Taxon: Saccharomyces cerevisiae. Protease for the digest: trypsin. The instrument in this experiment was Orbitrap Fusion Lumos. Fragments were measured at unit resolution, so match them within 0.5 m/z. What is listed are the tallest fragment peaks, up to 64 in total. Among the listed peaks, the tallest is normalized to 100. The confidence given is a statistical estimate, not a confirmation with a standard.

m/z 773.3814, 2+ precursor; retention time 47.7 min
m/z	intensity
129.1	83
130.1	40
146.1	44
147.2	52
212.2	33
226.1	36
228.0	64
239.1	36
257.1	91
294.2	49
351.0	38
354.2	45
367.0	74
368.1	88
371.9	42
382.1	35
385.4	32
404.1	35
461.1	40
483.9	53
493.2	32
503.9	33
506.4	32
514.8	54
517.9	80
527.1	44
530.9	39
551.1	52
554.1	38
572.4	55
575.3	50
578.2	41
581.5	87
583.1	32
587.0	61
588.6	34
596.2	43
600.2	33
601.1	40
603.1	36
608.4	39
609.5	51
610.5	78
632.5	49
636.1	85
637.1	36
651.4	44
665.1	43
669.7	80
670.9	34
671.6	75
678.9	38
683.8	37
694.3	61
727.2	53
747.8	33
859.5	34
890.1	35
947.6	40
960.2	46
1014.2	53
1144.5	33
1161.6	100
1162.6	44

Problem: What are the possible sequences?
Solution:
1. QQQPQQNNSAQFK (99%)

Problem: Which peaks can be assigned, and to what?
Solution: 147.2 [y1] | 239.1 [b2-H2O] | 257.1 [b2] | 294.2 [y2] | 385.4 [b3] | 493.2 [y4] | 581.5 [y10++] | 610.5 [b5] | 694.3 [y6] | 1161.6 [y10] | 1162.6 [y10 iso1]

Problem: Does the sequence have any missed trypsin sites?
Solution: None.